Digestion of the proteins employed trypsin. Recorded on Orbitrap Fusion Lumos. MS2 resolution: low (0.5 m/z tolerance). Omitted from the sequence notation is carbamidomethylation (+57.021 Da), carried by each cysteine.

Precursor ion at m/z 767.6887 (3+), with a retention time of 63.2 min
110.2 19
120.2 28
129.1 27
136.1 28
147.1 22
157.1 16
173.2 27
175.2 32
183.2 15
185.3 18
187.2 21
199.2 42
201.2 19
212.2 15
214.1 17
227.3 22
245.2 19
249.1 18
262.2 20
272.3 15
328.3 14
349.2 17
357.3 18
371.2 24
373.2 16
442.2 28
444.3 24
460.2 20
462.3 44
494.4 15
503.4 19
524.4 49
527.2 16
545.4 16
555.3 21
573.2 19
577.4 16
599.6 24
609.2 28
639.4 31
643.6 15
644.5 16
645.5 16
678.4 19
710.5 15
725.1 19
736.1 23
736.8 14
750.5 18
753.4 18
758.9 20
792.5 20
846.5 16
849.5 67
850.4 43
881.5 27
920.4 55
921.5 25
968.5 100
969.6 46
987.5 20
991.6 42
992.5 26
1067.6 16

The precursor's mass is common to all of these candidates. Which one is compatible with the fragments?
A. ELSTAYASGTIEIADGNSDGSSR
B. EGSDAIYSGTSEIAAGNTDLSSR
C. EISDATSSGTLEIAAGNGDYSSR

B, sequence EGSDAIYSGTSEIAAGNTDLSSR.

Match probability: 99%
Fragment assignments: 849.5 (y8), 920.4 (y9), 462.3 (y4), 850.4 (y8 isotope), 991.6 (y10), 175.2 (y1), 136.1 (imm(Y)), 442.2 (b5-H2O), 992.5 (y10 isotope), 444.3 (y4-H2O), 371.2 (b4-H2O), 599.6 (b12(2+)), 736.1 (b7), 187.2 (b2), 555.3 (b6-H2O), 792.5 (y7), 262.2 (y2), 460.2 (b5), 245.2 (y2-NH3), 573.2 (b6), 678.4 (y6), 349.2 (y3), 577.4 (y5), 157.1 (y1-H2O)